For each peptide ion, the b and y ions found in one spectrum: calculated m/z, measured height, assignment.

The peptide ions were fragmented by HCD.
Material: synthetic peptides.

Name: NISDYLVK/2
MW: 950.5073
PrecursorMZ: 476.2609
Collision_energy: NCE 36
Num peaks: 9
147.113 90 y(1)
228.134 22 b(2)
246.181 100 y(2)
315.166 2 b(3)
359.265 35 y(3)
522.329 48 y(4)
637.356 16 y(5)
724.388 86 y(6)
837.472 3 y(7)

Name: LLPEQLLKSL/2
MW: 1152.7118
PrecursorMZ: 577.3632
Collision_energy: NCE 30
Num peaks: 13
132.102 2 y(1)
219.134 11 y(2)
227.175 14 b(2)
347.229 7 y(3)
460.313 4 y(4)
464.279 100 y(8)²⁺
520.821 2 y(9)²⁺
573.397 3 y(5)
581.329 13 b(5)
694.413 3 b(6)
701.456 6 y(6)
830.498 4 y(7)
927.551 31 y(8)

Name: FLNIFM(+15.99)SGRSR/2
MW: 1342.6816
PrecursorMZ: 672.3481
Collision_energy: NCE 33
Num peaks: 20
175.119 52 y(1)
261.160 48 b(2)
262.151 11 y(2)
355.174 2 y(6)²⁺
375.203 100 b(3)
418.252 6 y(3)
428.708 3 y(7)²⁺
475.274 7 y(4)
485.250 7 y(8)²⁺
488.287 25 b(4)
542.272 18 y(9)²⁺
562.306 13 y(5)
585.292 3 b(10)²⁺
598.814 10 y(10)²⁺
635.355 7 b(5)
709.341 7 y(6)
856.409 11 y(7)
969.493 4 y(8)
1083.536 7 y(9)
1169.577 2 b(10)

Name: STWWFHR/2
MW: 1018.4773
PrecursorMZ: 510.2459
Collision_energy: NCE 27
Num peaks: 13
175.119 19 y(1)
189.087 20 b(2)
312.178 19 y(2)
323.166 3 y(4)²⁺
375.166 18 b(3)
416.206 79 y(5)²⁺
459.246 58 y(3)
466.730 19 y(6)²⁺
561.246 4 b(4)
645.326 100 y(4)
708.314 1 b(5)
831.405 63 y(5)
845.373 2 b(6)

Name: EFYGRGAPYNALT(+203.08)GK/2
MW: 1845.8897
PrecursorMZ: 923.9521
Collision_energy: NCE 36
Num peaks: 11
147.113 39 y(1)
204.134 100 y(2)
277.118 11 b(2)
578.265 26 b(10)²⁺
613.783 40 b(11)²⁺
653.304 20 b(5)
781.363 77 b(7)
1041.479 42 b(9)
1155.522 48 b(10)
1226.559 78 b(11)
1339.643 56 b(12)

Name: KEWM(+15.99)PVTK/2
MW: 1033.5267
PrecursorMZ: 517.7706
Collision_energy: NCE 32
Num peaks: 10
147.113 37 y(1)
248.160 61 y(2)
258.145 9 b(2)
347.229 6 y(3)
444.282 100 y(4)
591.260 22 b(4)
777.396 60 y(6)
787.381 12 b(6)
888.428 16 b(7)
906.439 55 y(7)